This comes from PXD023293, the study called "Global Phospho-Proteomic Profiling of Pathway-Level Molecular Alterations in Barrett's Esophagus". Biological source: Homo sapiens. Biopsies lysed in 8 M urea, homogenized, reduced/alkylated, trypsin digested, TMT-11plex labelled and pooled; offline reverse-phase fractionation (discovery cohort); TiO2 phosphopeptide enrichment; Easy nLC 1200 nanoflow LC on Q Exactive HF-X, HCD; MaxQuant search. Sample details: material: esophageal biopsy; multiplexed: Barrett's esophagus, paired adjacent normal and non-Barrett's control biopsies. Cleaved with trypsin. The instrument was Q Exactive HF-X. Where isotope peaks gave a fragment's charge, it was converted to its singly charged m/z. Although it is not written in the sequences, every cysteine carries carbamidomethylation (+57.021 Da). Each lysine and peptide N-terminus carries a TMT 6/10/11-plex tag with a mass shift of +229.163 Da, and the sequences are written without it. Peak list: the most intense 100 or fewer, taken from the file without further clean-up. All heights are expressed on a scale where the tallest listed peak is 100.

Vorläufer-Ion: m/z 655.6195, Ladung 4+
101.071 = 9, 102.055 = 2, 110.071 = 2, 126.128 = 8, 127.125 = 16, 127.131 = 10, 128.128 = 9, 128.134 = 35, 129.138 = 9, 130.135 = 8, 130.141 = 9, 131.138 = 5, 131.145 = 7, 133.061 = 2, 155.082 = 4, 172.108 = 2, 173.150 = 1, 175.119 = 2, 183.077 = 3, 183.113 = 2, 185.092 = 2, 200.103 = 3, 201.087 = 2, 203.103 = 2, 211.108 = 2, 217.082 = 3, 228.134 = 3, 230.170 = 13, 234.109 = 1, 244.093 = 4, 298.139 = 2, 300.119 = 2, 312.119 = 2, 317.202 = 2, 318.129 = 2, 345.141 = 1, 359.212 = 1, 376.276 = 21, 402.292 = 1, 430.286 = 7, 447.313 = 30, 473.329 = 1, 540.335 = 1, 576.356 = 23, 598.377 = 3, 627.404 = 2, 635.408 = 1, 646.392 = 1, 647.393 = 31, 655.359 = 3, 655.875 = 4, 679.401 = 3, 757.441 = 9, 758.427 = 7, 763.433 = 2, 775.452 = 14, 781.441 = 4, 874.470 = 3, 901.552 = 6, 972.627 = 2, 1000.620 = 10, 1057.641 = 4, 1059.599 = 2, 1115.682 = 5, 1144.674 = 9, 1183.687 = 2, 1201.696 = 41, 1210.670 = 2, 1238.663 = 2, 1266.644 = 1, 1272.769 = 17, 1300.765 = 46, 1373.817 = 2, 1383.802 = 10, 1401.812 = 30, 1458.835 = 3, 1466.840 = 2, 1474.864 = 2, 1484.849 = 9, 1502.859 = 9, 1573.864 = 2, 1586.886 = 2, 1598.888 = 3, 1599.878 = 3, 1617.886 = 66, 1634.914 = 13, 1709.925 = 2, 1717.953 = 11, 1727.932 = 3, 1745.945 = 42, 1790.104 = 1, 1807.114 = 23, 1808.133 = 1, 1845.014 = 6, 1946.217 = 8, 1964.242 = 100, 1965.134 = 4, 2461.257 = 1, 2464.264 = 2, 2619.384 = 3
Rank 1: EGKQVGSGVTTDQVQAEAK
Estimated confidence: almost certain, 99%
Mods: only the fixed ones; Monoisotopic mass: 2618.4484 Da; Precursor mass error: +0.2 ppm; Matched intensity: 73%; Bonds covered: 16 of 18; Measured neutral mass: 2618.449 Da; Residues the ladder does not order: G2-Q4
What each peak is: immonium Q at 101.071, immonium E at 102.055, reporter ion at 126.128, reporter ion at 127.125, reporter ion at 127.131, reporter ion at 128.128, reporter ion at 128.134, reporter ion at 129.138, reporter ion at 130.135, reporter ion at 130.141, reporter ion at 131.138, reporter ion at 131.145, int QA-CO at 172.108, int AE-H2O at 183.077, int TT-H2O at 185.092, int QA at 200.103, int AE at 201.087, int TT at 203.103, int TD at 217.082, int QV at 228.134, whole tag at 230.170, int DQ at 244.093, int TTD-H2O at 300.119, int TTD at 318.129, int TDQ at 345.141, b1+ at 359.212, y1+ at 376.276, y2-NH3+ at 430.286, y2+ at 447.313, y3+ at 576.356, y4+ at 647.393, y5-H2O+ at 757.441, y5-NH3+ at 758.427, y5+ at 775.452, b4+ at 901.552, a5+ at 972.627, b5+ at 1000.620, b6+ at 1057.641, b7+ at 1144.674, b8-H2O+ at 1183.687, b8+ at 1201.696, a9+ at 1272.769, b9+ at 1300.765, a10+ at 1373.817, b10-H2O+ at 1383.802, b10+ at 1401.812, a11+ at 1474.864, b11-H2O+ at 1484.849, b11+ at 1502.859, b12-H2O+ at 1599.878, b12+ at 1617.886, a13+ at 1717.953, b13-H2O+ at 1727.932, b13+ at 1745.945, b14+ at 1845.014